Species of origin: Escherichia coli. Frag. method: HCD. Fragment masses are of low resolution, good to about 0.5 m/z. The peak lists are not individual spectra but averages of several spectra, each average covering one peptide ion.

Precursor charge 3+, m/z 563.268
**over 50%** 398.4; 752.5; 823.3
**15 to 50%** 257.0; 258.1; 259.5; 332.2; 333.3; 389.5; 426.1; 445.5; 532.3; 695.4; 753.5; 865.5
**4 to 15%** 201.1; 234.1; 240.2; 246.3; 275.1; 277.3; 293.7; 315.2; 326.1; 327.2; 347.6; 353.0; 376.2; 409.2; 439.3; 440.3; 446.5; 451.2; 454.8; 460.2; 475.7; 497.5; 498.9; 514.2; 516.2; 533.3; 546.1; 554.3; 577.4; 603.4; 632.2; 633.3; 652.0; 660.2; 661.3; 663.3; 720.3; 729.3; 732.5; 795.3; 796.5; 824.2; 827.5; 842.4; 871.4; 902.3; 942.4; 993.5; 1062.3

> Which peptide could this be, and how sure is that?
GSFHAC[+57.0215]YLGYSIGQK - firm

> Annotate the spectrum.
752.5 (y7), 823.3 (b7), 753.5 (y7 iso1), 532.3 (y5), 332.2 (y3), 695.4 (y6), 445.5 (y4), 865.5 (y8), 533.3 (y5 iso1), 660.2 (b6), 824.2 (b7 iso1), 632.2 (a6), 315.2 (y3-NH3), 275.1 (y2), 993.5 (b9), 446.5 (y4 iso1), 497.5 (b9++)

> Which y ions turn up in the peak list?
y2, y3, y4, y5, y6, y7 and y8.

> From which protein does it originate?
[Ribosomal protein uS5]-alanine N-acetyltransferase (rimJ, P0A948), residues 100 to 114.